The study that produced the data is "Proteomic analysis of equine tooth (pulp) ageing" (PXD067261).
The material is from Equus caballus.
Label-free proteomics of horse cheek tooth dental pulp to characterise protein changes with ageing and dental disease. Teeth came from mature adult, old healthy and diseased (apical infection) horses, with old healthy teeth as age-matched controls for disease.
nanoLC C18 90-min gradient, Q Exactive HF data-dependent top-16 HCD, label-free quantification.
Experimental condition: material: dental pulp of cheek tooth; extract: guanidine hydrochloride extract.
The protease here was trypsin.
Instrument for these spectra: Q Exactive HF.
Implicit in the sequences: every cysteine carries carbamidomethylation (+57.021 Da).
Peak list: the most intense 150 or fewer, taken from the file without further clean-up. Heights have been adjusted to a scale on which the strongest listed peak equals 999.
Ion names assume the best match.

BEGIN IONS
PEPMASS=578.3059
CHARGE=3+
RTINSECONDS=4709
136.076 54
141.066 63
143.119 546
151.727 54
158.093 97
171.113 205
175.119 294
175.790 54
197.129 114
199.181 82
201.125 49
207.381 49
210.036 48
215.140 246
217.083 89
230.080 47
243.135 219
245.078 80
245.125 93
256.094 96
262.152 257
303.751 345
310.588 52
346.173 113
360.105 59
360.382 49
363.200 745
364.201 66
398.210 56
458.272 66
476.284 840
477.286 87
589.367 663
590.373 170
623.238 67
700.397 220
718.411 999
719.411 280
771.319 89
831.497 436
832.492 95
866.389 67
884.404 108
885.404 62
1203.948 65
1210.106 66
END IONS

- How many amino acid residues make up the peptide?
  Length: 16 residues.

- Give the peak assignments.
  a2 at 143.119; y1-NH3 at 158.093; b2 at 171.113; y1 at 175.119; int. TL-H2O at 197.129; int. TL at 215.140; int. TD at 217.083; int. IE at 243.135; int. DE at 245.078; y2-NH3 at 245.125; y2 at 262.152; y3-NH3 at 346.173; int. DED at 360.105; y3 at 363.200; y3+i at 364.201; y4-H2O at 458.272; y4 at 476.284; y4+i at 477.286; y5 at 589.367; y5+i at 590.373; y6-H2O at 700.397; y6 at 718.411; y6+i at 719.411; b8-H2O at 771.319; y7 at 831.497; b9-H2O at 884.404; b9-H2O+i at 885.404

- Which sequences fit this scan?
  #1 GLGTDEDTLIEILTSR 99%

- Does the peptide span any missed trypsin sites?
  The peptide contains none.